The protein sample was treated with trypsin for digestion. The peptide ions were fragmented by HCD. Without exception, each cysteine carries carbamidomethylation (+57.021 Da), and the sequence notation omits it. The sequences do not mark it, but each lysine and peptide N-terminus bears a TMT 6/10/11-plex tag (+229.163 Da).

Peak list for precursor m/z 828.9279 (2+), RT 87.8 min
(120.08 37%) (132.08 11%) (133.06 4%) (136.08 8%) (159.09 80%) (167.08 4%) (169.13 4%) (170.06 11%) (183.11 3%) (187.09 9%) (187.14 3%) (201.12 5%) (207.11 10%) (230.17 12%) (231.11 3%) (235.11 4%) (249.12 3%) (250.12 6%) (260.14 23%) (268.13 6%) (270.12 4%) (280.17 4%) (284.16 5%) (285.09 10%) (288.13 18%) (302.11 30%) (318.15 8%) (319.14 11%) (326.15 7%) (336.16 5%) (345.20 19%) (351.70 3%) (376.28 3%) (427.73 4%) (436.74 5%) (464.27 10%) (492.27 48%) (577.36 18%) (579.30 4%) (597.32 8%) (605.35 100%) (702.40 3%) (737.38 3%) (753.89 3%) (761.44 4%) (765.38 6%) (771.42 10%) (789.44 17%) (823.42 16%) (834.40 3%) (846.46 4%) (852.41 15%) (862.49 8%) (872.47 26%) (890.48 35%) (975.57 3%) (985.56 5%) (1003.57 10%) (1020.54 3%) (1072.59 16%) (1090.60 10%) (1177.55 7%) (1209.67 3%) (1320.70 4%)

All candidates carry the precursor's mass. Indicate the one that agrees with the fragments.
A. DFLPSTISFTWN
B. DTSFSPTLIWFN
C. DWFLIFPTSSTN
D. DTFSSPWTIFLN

Answer A: DFLPSTISFTWN.

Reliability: 99%
Peaks accounted for:
| m/z | ion |
|---|---|
| 133.06 | y1 |
| 319.14 | y2 |
| 345.20 | b1 |
| 492.27 | b2 |
| 605.35 | b3 |
| 702.40 | b4 |
| 789.44 | b5 |
| 890.48 | b6 |
| 1003.57 | b7 |
| 1090.60 | b8 |
| 302.11 | y2-NH3 |
| 771.42 | b5-H2O |
| 872.47 | b6-H2O |
| 985.56 | b7-H2O |
| 1072.59 | b8-H2O |
| 1320.70 | b10-H2O |
| 464.27 | a2 |
| 577.36 | a3 |
| 761.44 | a5 |
| 862.49 | a6 |
| 975.57 | a7 |
| 183.11 | IS-H2O internal |
| 201.12 | IS internal |
| 207.11 | SF-CO internal |
| 231.11 | FT-H2O internal |
| 235.11 | SF internal |
| 249.12 | FT internal |
| 260.14 | TW-CO internal |
| 270.12 | TW-H2O internal |
| 288.13 | TW internal |
| 318.15 | SFT-H2O internal |
| 336.16 | SFT internal |
| 120.08 | immonium F |
| 159.09 | immonium W |
| 230.17 | tag ion |